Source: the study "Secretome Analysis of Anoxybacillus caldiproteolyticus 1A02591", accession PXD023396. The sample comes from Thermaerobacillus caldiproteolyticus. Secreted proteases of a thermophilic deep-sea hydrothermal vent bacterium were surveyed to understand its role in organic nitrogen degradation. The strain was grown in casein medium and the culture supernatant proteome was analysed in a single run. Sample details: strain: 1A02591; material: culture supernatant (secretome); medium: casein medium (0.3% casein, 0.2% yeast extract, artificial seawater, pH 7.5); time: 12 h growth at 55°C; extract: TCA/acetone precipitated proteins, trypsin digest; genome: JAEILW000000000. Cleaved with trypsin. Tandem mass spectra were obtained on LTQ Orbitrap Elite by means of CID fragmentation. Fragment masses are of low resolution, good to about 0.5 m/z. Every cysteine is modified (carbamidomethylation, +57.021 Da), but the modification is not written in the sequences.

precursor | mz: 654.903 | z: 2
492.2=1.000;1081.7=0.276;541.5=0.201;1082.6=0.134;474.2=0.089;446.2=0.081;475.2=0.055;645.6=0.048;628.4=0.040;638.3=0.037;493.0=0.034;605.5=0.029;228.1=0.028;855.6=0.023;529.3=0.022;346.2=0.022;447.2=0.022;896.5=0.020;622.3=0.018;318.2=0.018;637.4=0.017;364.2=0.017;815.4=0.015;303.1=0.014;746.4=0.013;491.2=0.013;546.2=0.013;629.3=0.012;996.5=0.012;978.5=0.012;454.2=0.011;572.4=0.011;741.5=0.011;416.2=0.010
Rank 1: VKPENIVLIGAR, 0.99
Elemental formula: C59H105N17O16; Calculated mass: 1307.7925 Da; Explained intensity: 32%; Backbone bonds with an ion: 6 of 11; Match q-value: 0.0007; Order not fixed by the main ion series: P3-E4, N5-I6, G10-R12
Ion assignments: y3+ = 303.1 | y5+ = 529.3 | y6+ = 628.4 | y8+ = 855.6 | y10+ = 1081.7 | y10++ = 541.5 | y11++ = 605.5 | b4+ = 454.2 | y6+ isotope = 629.3 | y10+ isotope = 1082.6